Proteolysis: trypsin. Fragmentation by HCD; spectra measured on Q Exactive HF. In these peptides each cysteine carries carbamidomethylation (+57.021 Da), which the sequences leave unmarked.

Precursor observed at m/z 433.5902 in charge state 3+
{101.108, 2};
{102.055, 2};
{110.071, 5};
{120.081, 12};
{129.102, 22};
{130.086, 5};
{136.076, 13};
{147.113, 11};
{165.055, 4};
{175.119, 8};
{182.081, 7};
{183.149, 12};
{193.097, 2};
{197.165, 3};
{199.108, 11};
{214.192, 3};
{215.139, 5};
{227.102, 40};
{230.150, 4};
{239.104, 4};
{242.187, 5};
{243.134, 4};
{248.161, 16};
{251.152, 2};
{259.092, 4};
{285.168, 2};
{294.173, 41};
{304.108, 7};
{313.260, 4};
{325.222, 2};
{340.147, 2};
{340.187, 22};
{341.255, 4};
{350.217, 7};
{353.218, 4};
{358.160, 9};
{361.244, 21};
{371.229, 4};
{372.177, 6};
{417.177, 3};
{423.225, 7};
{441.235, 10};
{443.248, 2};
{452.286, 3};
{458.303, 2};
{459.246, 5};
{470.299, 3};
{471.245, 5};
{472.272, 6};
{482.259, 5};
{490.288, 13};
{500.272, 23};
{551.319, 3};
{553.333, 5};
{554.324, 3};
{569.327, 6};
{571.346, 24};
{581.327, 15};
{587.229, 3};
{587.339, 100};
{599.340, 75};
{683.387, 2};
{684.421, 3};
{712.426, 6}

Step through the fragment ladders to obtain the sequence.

With a charge of 3+, the precursor at m/z 433.5902 amounts to 1297.749 Da as a neutral molecule.

With water plus a proton (19.018) as the starting point, the y ladder from the C-terminus reads:
y1 147.113: +128.095 = K
y2 248.161: +101.048 = T
y3 361.244: +113.083 = L/I
y4 490.288: +129.044 = E
y5 587.339: +97.051 = P
How far from the last y ion to MH+? 711.42 = a gap of unknown composition

The b-ion series, read from the N-terminus, with a start of 1.007 (one proton):
b2 242.187: +241.180 = tentatively K + L/I, order unknown
b3 371.229: +129.042 = E
b4 500.272: +129.043 = E
b5 599.340: +99.068 = V
b6 712.426: +113.086 = L/I

Putting the steps together: <gap 241.180>EEVLPELTK. This is not a full sequence. L is written for L/I.

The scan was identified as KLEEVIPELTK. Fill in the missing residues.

KL accounts for the 241.180 gap (calc. 241.179).
The whole peptide comes to 1297.749 Da, against 1297.749 measured.

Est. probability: 99%
Interpreted peaks: y1 at 147.11, y2 at 248.16, y3 at 361.24, y4 at 490.29, y5 at 587.34, y5++ at 294.17, b2 at 242.19, b3 at 371.23, b4 at 500.27, b5 at 599.34, b6 at 712.43, y1-H2O at 129.10, y1-NH3 at 130.09, y2-H2O at 230.15, y4-H2O at 472.27, y5-H2O at 569.33, y5-H2O++ at 285.17, b3-H2O at 353.22, b4-H2O at 482.26, b5-H2O at 581.33, a1 at 101.11, a2 at 214.19, a5 at 571.35, internal PE-CO at 199.11, internal LT at 215.14, internal PE at 227.10, internal LE at 243.13, internal EE at 259.09, internal IPE at 340.19, internal EEV at 358.16, internal LEE at 372.18, internal PELT at 441.24, internal LEEV at 471.25, immonium E at 102.06